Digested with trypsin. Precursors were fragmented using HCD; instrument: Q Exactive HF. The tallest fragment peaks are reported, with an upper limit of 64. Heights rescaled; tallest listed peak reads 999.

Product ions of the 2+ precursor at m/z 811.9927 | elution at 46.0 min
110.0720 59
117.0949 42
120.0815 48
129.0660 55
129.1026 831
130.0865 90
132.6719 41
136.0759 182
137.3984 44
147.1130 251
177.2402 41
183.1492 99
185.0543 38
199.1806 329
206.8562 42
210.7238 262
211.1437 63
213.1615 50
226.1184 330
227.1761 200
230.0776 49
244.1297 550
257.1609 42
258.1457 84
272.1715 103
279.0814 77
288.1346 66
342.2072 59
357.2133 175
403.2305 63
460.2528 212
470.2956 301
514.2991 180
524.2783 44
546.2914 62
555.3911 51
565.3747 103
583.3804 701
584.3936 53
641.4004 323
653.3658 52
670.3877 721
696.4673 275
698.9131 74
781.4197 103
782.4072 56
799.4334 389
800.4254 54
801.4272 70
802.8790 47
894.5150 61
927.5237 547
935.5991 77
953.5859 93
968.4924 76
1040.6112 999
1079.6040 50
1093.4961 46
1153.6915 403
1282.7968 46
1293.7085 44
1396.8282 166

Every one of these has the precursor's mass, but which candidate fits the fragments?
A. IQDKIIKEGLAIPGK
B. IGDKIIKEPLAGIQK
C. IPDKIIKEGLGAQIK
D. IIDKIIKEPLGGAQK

Best fit: D

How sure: 99%
Marked peaks:
  129.0660 int(GA)
  129.1026 y1-H2O+
  130.0865 y1-NH3+
  147.1130 y1+
  183.1492 int(PL-CO)
  199.1806 a2+
  211.1437 int(PL)
  227.1761 b2+
  244.1297 int(DK)
  257.1609 y2-H2O+
  258.1457 y2-NH3+
  342.2072 b3+
  357.2133 int(IDK)
  403.2305 y4+
  460.2528 y5+
  470.2956 b4+
  555.3911 a5+
  565.3747 b5-H2O+
  583.3804 b5+
  641.4004 y12++
  653.3658 y7-NH3+
  670.3877 y7+
  696.4673 b6+
  698.9131 y13++
  781.4197 y8-H2O+
  782.4072 y8-NH3+
  799.4334 y8+
  927.5237 y9+
  935.5991 b8-H2O+
  1040.6112 y10+
  1153.6915 y11+
  1396.8282 y13+